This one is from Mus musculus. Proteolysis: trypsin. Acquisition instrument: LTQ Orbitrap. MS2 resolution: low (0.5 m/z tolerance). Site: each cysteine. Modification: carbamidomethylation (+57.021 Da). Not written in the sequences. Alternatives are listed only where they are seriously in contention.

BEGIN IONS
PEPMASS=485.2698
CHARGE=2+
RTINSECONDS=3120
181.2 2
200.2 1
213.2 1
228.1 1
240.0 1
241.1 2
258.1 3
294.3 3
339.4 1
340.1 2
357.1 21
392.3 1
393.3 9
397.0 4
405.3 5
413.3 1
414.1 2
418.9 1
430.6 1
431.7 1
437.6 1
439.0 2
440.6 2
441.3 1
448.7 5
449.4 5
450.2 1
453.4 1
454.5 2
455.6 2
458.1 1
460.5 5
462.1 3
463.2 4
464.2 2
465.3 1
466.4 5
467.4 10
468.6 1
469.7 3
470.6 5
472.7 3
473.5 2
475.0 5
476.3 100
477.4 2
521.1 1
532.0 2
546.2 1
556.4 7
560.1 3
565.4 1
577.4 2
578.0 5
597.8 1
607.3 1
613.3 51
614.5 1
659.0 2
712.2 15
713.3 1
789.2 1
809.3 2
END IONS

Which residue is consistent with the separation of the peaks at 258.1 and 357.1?
The separation is 99.0, consistent with valine (V) at residue mass 99.1.

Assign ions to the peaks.
294.3 -> y2; 393.3 -> y3; 556.4 -> y4; 613.3 -> y5; 405.3 -> y7^2; 258.1 -> b2; 357.1 -> b3; 577.4 -> b5; 340.1 -> b3-17; 476.3 -> parent-18^2; 614.5 -> y5 isotope

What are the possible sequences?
{"CPVGYVLR(+6.02)": 0.99}